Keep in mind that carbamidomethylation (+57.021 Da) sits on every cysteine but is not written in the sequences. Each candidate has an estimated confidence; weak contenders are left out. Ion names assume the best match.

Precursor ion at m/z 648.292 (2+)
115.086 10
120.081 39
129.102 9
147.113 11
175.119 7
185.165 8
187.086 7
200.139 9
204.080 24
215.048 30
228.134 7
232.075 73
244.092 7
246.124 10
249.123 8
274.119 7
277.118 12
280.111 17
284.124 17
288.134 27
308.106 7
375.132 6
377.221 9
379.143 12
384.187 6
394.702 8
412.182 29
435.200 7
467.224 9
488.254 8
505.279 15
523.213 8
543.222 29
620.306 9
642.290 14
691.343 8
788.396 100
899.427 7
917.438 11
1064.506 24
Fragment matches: 120.081 -> imm. F, 129.102 -> y1-H2O, 147.113 -> y1, 204.080 -> a2, 232.075 -> b2, 244.092 -> internal N[Deamidated]Q, 249.123 -> internal FE-CO, 277.118 -> internal FE, 280.111 -> internal CF-CO, 284.124 -> internal PAN[Deamidated], 308.106 -> internal CF, 375.132 -> internal N[Deamidated]QM, 377.221 -> y3, 379.143 -> b3, 394.702 -> y7(2+), 412.182 -> internal PAN[Deamidated]Q, 488.254 -> y4-NH3, 505.279 -> y4, 543.222 -> internal PAN[Deamidated]QM, 620.306 -> y5, 642.290 -> internal PAN[Deamidated]QMV, 691.343 -> y6, 788.396 -> y7, 899.427 -> y8-H2O, 917.438 -> y8, 1064.506 -> y9
Matches: {"ACFEPAN[Deamidated]QMVK": "98%"}
Chemical formula: C55H86N14O18S2; Matched intensity: 77%

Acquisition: The sample was sourced from Homo sapiens. Dissociation method: HCD.